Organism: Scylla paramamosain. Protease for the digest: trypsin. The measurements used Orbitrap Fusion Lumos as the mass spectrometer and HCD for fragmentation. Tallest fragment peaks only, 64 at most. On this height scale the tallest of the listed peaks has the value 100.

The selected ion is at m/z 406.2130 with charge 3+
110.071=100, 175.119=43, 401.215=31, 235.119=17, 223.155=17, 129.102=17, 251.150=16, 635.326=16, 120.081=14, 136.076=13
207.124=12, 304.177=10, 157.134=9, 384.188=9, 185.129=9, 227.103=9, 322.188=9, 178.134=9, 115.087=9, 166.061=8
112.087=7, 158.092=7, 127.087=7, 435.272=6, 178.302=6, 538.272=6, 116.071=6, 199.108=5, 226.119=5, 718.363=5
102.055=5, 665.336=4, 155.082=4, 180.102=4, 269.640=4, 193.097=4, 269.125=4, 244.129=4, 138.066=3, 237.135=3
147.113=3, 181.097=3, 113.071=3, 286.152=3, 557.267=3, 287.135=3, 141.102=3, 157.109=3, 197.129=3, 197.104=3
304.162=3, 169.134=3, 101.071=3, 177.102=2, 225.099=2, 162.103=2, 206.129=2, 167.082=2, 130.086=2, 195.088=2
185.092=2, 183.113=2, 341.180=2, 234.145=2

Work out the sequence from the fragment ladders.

For the precursor at m/z 406.2130 in charge state 3+, the neutral mass is 1215.617 Da.

From the C-terminus, the y series, with water plus one proton (19.018) as its origin:
y1 175.119: +156.101 = R
y2 304.162: +129.043 = E
y3 401.215: +97.053 = P
y4 538.272: +137.057 = H
y5 635.326: +97.054 = P
From: last y ion; to: whole peptide (MH+); difference: 581.30 = residues left unassigned

b series, reading in from the N-terminus, initial value a proton (1.007):
b2 251.150: +250.143 = possibly H + L/I (order not shown)
b3 322.188: +71.038 = A
b4 435.272: +113.084 = L/I

Joining the ladders at b 435.272 and y 635.326: 147.03 = M(+15.99)

These singly charged ions give only part of the sequence: {250.143}ALM[Oxidation]PHPER. Leu and Ile weigh the same, so both are written L.

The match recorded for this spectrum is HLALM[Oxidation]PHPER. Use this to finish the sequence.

HL weighs 250.143, for the gap of 250.143.
Calculated mass 1215.618 Da; observed 1215.617 Da.

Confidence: very high
Annotation:
102.06  imm. E
110.07  imm. H
112.09  imm. R-NH3
157.11  y1-H2O
157.13  int(LA-CO)
158.09  y1-NH3
175.12  y1
185.13  int(LA)
199.11  int(PE-CO)
207.12  int(PH-CO)
223.16  a2
227.10  int(PE)
235.12  int(PH)
251.15  b2
269.64  y4++
286.15  y2-H2O
287.14  y2-NH3
304.16  y2
304.18  b3-H2O
322.19  b3
384.19  y3-NH3
401.22  y3
435.27  b4
538.27  y4
635.33  y5
718.36  y6-CH4SO